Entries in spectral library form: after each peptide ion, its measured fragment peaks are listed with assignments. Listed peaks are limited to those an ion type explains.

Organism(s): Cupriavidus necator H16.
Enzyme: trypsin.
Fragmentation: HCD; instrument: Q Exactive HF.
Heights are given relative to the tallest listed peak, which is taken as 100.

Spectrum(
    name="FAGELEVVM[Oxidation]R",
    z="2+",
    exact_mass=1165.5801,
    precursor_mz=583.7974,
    x=np.array([84.04, 86.10, 101.07, 102.06, 120.08, 129.07, 158.09, 159.08, 175.12, 187.07, 191.12, 215.14, 219.11, 243.13, 247.11, 258.11, 258.16, 276.13, 300.16, 322.15, 357.22, 371.19, 377.18, 387.17, 405.18, 421.22, 456.29, 520.29, 649.34, 698.42, 762.42, 827.46, 884.48, 891.46, 948.48, 955.52, 1019.52]),
    I=np.array([3, 24, 2, 4, 100, 3, 2, 3, 9, 9, 62, 2, 39, 5, 2, 9, 2, 16, 6, 5, 5, 3, 7, 2, 9, 11, 8, 16, 24, 17, 22, 4, 36, 5, 30, 8, 9]),
    ann=["imm(E-H2O)", "imm(L/I)", "internal-AG-CO", "imm(E)", "imm(F)", "internal-AG", "y1-NH3", "internal-GE-CO", "y1", "internal-GE", "a2", "internal-EL-CO", "b2", "internal-EL", "internal-VM[Oxidation]", "internal-AGE", "y2-CH4SO", "b3", "internal-GEL", "y2", "y3-CH4SO", "internal-AGEL", "a4", "b4-H2O", "b4", "y3", "y4-CH4SO", "y4", "y5", "y6-CH4SO", "y6", "y7-CH4SO", "y8-CH4SO", "y7", "y8", "y9-CH4SO", "y9"]
)
ID confidence: firm